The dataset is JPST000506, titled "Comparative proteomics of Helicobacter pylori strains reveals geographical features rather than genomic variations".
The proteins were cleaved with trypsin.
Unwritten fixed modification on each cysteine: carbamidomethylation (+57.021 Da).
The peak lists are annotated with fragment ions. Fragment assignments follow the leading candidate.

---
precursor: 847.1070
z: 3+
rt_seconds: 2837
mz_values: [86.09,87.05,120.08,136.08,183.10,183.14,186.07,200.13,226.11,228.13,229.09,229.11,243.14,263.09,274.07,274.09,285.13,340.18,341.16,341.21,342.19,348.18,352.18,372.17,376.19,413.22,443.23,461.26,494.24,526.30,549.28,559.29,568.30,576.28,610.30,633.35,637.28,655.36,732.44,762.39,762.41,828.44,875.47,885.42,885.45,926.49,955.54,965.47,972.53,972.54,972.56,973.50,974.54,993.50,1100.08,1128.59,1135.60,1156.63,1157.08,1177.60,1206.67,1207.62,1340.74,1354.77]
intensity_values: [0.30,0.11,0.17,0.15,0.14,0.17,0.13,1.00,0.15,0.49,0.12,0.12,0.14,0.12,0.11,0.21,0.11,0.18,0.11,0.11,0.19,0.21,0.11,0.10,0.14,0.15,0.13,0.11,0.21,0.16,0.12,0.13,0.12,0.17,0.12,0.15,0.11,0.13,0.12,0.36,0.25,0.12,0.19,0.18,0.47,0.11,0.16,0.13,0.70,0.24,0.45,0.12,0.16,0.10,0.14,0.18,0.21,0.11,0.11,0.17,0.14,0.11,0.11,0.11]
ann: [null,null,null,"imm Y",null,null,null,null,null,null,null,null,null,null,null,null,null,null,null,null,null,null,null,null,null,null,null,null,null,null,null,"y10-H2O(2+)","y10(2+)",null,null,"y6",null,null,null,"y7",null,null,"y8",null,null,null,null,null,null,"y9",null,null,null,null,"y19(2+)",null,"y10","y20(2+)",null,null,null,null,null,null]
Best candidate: NIIDFFNKPMLAYPIETALNSK 90%
Elemental formula: C118H183N27O33S; Intensity explained: 15%; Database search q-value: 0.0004; Order taken from the database: N1-I2, D4-A12, T17-K22